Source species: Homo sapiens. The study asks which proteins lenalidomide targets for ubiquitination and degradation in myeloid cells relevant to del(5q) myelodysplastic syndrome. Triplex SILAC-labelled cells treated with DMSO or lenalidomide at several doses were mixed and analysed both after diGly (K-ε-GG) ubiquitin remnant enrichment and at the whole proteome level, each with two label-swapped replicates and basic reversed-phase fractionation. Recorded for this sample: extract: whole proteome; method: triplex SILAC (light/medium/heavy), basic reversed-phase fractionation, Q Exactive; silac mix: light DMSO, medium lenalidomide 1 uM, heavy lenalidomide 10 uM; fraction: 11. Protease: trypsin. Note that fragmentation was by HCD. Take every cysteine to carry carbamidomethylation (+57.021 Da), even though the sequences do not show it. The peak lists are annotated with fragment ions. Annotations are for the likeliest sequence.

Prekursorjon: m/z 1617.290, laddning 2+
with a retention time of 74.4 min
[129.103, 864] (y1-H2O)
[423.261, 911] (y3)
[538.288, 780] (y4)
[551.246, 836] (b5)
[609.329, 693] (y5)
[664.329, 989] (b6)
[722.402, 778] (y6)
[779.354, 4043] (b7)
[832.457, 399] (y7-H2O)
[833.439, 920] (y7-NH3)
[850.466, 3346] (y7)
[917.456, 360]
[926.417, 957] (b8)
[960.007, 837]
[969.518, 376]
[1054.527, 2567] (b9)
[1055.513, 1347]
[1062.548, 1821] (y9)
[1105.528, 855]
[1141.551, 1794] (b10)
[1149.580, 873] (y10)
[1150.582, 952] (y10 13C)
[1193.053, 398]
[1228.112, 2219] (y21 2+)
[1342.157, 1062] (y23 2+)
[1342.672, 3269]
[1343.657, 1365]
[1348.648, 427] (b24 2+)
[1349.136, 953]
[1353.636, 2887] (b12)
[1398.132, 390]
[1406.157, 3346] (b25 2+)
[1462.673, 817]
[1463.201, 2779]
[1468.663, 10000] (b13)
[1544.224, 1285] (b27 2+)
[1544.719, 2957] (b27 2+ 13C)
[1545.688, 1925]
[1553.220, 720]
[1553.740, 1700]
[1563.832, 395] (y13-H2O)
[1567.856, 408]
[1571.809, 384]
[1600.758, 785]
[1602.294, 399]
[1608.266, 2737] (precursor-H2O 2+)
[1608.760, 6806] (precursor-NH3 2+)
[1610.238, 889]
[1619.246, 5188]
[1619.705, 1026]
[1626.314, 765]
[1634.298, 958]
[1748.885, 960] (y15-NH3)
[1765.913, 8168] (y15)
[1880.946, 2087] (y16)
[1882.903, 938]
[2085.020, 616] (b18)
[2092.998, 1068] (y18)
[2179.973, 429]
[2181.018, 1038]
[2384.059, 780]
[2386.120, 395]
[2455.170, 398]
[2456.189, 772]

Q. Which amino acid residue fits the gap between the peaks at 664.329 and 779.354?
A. Difference 115.025, in line with aspartate (D) (residue mass 115.027).

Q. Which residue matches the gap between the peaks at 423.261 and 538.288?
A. The observed gap, 115.027, agrees with the residue mass of aspartate (D), 115.027.

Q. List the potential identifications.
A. {"SGKYDLDFKSPDDPSRYISPDQLADLYK": "99%"}

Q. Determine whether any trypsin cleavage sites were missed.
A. The number of missed sites is 3: after K3, K9 and R16.